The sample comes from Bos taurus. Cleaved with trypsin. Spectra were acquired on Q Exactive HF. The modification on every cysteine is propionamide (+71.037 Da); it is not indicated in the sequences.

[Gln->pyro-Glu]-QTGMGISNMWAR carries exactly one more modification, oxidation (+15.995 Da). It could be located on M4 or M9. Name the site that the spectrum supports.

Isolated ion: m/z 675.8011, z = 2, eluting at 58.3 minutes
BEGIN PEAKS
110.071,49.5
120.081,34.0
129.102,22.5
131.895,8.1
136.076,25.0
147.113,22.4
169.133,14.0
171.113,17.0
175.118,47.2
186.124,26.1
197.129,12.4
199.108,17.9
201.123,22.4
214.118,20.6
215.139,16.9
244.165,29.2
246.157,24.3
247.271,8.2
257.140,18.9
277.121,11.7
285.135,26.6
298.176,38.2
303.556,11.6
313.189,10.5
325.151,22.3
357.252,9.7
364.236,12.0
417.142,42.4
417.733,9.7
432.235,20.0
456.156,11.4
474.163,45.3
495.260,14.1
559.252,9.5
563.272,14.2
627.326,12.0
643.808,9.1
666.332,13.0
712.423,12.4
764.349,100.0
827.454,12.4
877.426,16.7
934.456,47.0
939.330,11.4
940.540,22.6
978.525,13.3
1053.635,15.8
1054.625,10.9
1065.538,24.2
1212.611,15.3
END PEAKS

The modification is located at M4, i.e. [Gln->pyro-Glu]-QTGM[Oxidation]GISNMWAR. Take b5 at 474.163, y6 at 764.349 and y8 at 934.456: this evidence fits M4 and not M9.

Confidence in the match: confident
Ions assigned: 175.118 = y1; 246.157 = y2; 417.142 = b4; 432.235 = y3; 456.156 = b5-H2O; 474.163 = b5; 563.272 = y4; 764.349 = y6; 877.426 = y7; 934.456 = y8